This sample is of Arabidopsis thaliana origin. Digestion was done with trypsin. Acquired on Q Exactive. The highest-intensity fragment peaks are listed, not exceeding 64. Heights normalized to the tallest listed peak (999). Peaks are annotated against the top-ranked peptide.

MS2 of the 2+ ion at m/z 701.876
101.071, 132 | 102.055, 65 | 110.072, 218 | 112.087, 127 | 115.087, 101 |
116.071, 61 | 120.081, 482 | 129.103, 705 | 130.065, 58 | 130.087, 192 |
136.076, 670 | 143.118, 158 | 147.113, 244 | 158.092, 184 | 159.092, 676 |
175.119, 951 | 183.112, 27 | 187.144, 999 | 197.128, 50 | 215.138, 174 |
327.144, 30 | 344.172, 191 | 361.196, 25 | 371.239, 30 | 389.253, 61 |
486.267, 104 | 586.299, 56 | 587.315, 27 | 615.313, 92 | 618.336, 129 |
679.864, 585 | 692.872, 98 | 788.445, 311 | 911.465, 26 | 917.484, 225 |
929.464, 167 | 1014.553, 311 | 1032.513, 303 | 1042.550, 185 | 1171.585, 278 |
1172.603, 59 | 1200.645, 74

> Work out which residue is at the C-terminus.
Arginine, R.

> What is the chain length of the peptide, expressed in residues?
Peptide length = 12 residues.

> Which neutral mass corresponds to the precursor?
Mass (neutral) 1401.737 Da, computed as (m/z − 1.00728) × 2.

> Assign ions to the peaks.
102.055	immonium E
112.087	immonium R-NH3
158.092	y1-NH3
159.092	immonium W
175.119	y1
187.144	a2
197.128	b2-H2O
215.138	b2
344.172	y2-NH3
361.196	y2
371.239	b3
486.267	b4
586.299	y10-NH3(2+)
587.315	a5
615.313	b5
618.336	y5
692.872	parent-H2O(2+)
788.445	y7
911.465	b9-H2O
917.484	y8
929.464	b9
1014.553	a10
1032.513	y9
1042.550	b10
1171.585	y10-NH3

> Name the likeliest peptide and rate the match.
#1 TIRDEGIGSLWR 99%

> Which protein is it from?
ADP,ATP carrier protein 2, mitochondrial (AAC2, P40941), residues 138 to 149 (not unique: other genes encoding it, 2).

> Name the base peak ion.
The signal at m/z 187.144 corresponds to a2, namely the first 2 residues (TI), charge 1+, minus CO.

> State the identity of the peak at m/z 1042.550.
m/z 1042.550, ion b10, the first 10 residues (TIRDEGIGSL), charge 1+.

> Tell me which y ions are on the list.
y1, y2, y5, y7, y8 and y9.